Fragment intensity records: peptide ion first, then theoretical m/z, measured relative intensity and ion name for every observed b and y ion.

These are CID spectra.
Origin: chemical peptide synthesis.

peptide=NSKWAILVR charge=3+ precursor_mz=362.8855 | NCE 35
137.597	1	y2++
165.592	1	b3++
250.681	1	y4++
258.632	1	b4++
274.187	42	y2
294.150	6	b5++
350.692	1	b6++
379.240	1	y6++
387.271	100	y3
407.235	16	b7++
443.287	9	y7++
456.769	1	b8++
486.803	11	y8++
500.355	12	y4
516.257	1	b4
571.393	5	y5
587.294	28	b5
700.378	12	b6
757.472	1	y6
813.462	1	b7

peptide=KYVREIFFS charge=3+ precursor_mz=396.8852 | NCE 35
196.121	1	b3++
253.118	3	y2
274.171	1	b4++
292.166	1	b2
338.692	1	b5++
391.234	67	b3
395.235	1	b6++
400.187	1	y3
449.245	1	y7++
468.769	17	b7++
513.271	1	y4
530.777	1	y8++
542.303	100	b8++
547.335	1	b4
642.313	1	y5
676.378	1	b5
789.462	1	b6
798.414	1	y6
936.530	1	b7

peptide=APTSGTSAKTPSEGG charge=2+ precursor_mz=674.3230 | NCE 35
262.103	5	y3
270.145	10	b3
338.169	1	y7++
349.135	5	y4
357.177	8	b4
401.209	1	b9++
414.198	9	b5
417.204	1	y9++
446.188	100	y5
467.727	2	y10++
496.238	2	y11++
500.259	4	b11++
515.246	25	b6
543.775	11	b12++
547.236	57	y6
590.278	45	y13++
602.278	14	b7
608.296	71	b13++
636.807	40	b14++
638.804	91	y14++
673.315	1	b8
746.368	67	y8
801.410	43	b9
833.400	90	y9
902.458	80	b10
934.448	55	y10
991.469	63	y11
999.511	4	b11
1078.501	54	y12
1086.543	18	b12
1179.549	34	y13
1215.585	3	b13
1276.602	1	y14

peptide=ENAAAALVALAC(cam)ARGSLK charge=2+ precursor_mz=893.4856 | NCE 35
260.197	1	y2
315.130	3	b3
347.229	1	y3
386.167	3	b4
404.250	6	y4
457.204	4	b5
488.274	1	y9++
528.241	7	b6
560.352	6	y5
573.327	2	y11++
629.869	4	y12++
631.389	9	y6
641.325	13	b7
665.387	9	y13++
691.864	1	b14++
700.906	12	y14++
736.424	13	y15++
740.394	10	b8
763.891	1	b16++
771.943	13	y16++
791.419	35	y7
811.431	15	b9
820.433	3	b17++
828.964	15	y17++
862.456	62	y8
924.515	6	b10
975.540	46	y9
995.552	8	b11
1046.578	100	y10
1145.646	67	y11
1155.583	2	b12
1226.620	1	b13
1258.730	36	y12
1329.767	27	y13
1382.721	10	b14
1400.804	14	y14
1439.742	2	b15
1471.841	3	y15
1526.774	6	b16
1542.878	2	y16
1639.858	8	b17
1656.921	1	y17

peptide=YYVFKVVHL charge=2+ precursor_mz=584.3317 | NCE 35
234.152	1	y4++
269.161	20	y2
327.134	75	b2
351.186	1	b5++
368.229	8	y3
371.734	3	y6++
400.721	1	b6++
421.268	42	y7++
426.202	23	b3
450.255	1	b7++
467.298	19	y4
502.800	26	y8++
518.784	73	b8++
573.271	6	b4
595.393	25	y5
701.366	3	b5
742.461	87	y6
800.434	9	b6
841.529	100	y7
899.503	24	b7
1004.593	4	y8
1036.562	2	b8